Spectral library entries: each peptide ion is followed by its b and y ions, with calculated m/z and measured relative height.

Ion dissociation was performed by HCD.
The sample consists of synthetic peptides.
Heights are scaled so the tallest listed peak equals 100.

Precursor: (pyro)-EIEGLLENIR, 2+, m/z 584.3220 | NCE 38
175.12	18	y(1)
225.12	32	b(2)
288.20	8	y(2)
322.69	1	y(5)²⁺
354.17	22	b(3)
402.25	28	y(3)
411.19	31	b(4)
524.27	4	b(5)
531.29	61	y(4)
644.37	100	y(5)
757.46	11	y(6)
814.48	32	y(7)
943.52	5	y(8)

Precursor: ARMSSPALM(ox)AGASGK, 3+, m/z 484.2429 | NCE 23
147.11	2	y(1)
204.13	4	y(2)
245.63	2	y(6)²⁺
291.17	7	y(3)
315.66	23	b(6)²⁺
319.15	19	y(7)²⁺
351.17	17	b(7)²⁺
362.20	4	y(4)
375.69	34	y(8)²⁺
407.72	33	b(8)²⁺
419.22	41	y(5)
446.22	2	b(4)
459.74	16	y(10)²⁺
481.23	43	b(9)²⁺
490.26	76	y(6)
516.75	10	b(10)²⁺
533.25	25	b(5)
545.26	4	b(11)²⁺
637.30	79	y(7)
701.34	100	b(7)
750.38	25	y(8)
814.42	33	b(8)
821.42	7	y(9)
961.46	2	b(9)

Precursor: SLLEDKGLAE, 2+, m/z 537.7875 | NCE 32
148.06	45	y(1)
201.12	91	b(2)
219.10	30	y(2)
314.21	11	b(3)
389.20	2	y(4)
437.73	6	y(8)²⁺
443.25	3	b(4)
517.30	17	y(5)
558.28	3	b(5)
632.33	47	y(6)
686.37	2	b(6)
761.37	73	y(7)
856.48	16	b(8)
874.45	100	y(8)
927.51	6	b(9)